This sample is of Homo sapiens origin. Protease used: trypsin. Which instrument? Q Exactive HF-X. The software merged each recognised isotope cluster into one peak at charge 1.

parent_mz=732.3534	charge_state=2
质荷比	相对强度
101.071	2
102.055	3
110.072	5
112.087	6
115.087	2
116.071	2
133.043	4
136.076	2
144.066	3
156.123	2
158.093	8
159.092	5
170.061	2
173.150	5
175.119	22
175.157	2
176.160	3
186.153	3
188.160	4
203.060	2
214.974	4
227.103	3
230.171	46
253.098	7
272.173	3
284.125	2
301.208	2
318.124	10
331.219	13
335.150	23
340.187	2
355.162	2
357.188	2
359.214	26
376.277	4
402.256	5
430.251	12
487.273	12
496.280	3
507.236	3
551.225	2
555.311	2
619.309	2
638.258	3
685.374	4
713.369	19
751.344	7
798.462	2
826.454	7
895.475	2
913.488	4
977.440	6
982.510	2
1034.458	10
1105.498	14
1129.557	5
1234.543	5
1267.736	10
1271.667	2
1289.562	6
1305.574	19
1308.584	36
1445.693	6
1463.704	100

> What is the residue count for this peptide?
The peptide is 11 residues long.

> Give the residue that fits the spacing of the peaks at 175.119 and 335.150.
The distance between the peaks is 160.031, which fits the residue mass of cysteine (C) with carbamidomethylation, 160.031.

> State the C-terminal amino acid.
Arginine, i.e. R.

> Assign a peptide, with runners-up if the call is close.
(+229.16)-EAGPELSSEC(+57.02)R (0.99)

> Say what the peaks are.
imm. E	102.06
imm. R-NH3	112.09
imm. C(cam)	133.04
y(1)-NH3+	158.09
y(1)+	175.12
intact tag	230.17
int GPE	284.13
y(2)-NH3+	318.12
a(1)+	331.22
y(2)+	335.15
int PEL	340.19
int AGPE	355.16
b(1)+	359.21
a(2)+	402.26
b(2)+	430.25
b(3)+	487.27
y(4)+	551.23
y(5)+	638.26
a(5)+	685.37
b(5)+	713.37
y(6)+	751.34
a(6)+	798.46
b(6)+	826.45
b(7)-H2O+	895.48
b(7)+	913.49
y(8)+	977.44
b(8)-H2O+	982.51
y(9)+	1034.46
y(10)+	1105.50
b(9)+	1129.56
precursor+	1463.70

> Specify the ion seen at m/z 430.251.
m/z 430.251 = b(2)+; the first 2 residues (EA), charge 1+.